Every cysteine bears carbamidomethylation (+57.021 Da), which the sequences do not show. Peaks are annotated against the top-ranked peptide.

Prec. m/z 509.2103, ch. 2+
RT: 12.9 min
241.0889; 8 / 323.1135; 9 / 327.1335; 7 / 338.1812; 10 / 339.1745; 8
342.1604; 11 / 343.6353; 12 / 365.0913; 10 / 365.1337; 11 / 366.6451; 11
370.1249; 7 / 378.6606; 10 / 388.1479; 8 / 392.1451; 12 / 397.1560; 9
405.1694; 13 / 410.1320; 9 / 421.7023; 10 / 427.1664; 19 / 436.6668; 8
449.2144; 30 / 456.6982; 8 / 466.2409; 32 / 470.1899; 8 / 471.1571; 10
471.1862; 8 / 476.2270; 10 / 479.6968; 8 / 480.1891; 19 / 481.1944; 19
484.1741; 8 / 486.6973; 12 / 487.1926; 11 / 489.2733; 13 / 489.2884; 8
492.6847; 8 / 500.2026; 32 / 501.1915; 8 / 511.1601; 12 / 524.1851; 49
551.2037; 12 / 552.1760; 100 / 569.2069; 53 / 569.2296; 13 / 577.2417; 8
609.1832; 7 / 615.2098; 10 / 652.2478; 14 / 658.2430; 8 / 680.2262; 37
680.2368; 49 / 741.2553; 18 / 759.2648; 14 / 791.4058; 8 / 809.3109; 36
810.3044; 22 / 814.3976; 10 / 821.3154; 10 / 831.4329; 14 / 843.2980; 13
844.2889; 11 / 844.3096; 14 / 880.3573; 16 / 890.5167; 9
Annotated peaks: y2 338.18, y3 466.24, y6 809.31, y7 880.36, b5 552.18, b6 680.24, b7 843.30, y3-NH3 449.21, y5-NH3++ 323.11, a5 524.19, parent-H2O++ 500.20
Candidates, best first:
* HAFGDQYR and an aluminium ion in place of three protons (+23.958 Da), position not fixed by the fragments | 0.90
Source protein: Isocitrate dehydrogenase [NADP] (CCNA_02607, A0A0H3C9I5) | Species: Caulobacter vibrioides | Measured neutral mass: 1016.406 Da

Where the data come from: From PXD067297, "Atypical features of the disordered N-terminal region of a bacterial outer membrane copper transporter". Organism(s): Caulobacter vibrioides NA1000. Digestion of the proteins employed trypsin. Mass spectrometer used: timsTOF Pro.